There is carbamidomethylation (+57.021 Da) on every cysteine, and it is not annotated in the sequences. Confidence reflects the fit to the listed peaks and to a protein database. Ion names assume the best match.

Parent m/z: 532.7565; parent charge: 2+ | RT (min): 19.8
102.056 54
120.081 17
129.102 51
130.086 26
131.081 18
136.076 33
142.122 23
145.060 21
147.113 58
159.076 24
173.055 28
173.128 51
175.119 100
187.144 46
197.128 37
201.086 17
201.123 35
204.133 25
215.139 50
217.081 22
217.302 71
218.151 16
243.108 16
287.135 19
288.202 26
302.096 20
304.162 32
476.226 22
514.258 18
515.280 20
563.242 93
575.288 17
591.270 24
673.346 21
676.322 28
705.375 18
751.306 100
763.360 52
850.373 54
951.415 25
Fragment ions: y1 +K at 147.113; y2 +A at 218.151; y6 at 591.270; y7 +C at 751.306; y8 +V at 850.373; y9 +T at 951.415; b2 +LT at 215.139; y1-H2O at 129.102; y1-NH3 at 130.086; y2-NH3 at 201.123; y6-H2O++ at 287.135; b2-H2O at 197.128; a2 at 187.144
Call: LTVCDNSGAK
Conf.: very strong, 99%
Modifications: only the fixed ones
Error: +1.5 ppm
Share of listed intensity explained: 38%
Backbone bonds with an ion: 6 of 9
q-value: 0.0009
Measured neutral mass: 1063.498 Da
Stretches of unproven order: D5-G8

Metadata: The proteins underwent trypsin digestion. Ion dissociation was performed by HCD.